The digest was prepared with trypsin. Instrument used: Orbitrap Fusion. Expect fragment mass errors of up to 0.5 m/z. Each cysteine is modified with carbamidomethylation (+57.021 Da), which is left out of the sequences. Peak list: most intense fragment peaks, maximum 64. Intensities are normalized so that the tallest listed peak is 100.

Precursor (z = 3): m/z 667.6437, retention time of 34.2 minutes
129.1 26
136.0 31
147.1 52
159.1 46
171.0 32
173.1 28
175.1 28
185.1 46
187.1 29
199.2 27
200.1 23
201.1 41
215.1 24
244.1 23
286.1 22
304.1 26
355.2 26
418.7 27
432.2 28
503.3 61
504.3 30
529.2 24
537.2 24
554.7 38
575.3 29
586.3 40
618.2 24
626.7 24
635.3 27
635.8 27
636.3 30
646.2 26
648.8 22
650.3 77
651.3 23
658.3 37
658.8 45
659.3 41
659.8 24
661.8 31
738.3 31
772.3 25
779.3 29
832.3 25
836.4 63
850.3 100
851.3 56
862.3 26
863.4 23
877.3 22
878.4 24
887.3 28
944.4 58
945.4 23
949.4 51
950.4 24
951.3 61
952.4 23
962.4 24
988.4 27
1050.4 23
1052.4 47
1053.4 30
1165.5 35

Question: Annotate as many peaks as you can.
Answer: {"W immonium": 159.1, "b2": 171.0, "y1": 175.1, "y2-H2O": 286.1, "y2": 304.1, "y6++": 418.7, "y3": 432.2, "y4": 503.3, "y5": 650.3, "p-H2O+++": 661.8, "b8": 779.3, "b9-H2O": 832.3, "y6": 836.4, "b9": 850.3, "y17++": 944.4, "b10": 949.4, "b10 isotope": 950.4, "y7": 951.3, "y7 isotope": 952.4, "b11": 1050.4, "y8": 1052.4, "y8 isotope": 1053.4, "b12": 1165.5}

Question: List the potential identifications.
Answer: IGEVHDGAAVTDWM[Oxidation]AQER
P(correct): 99%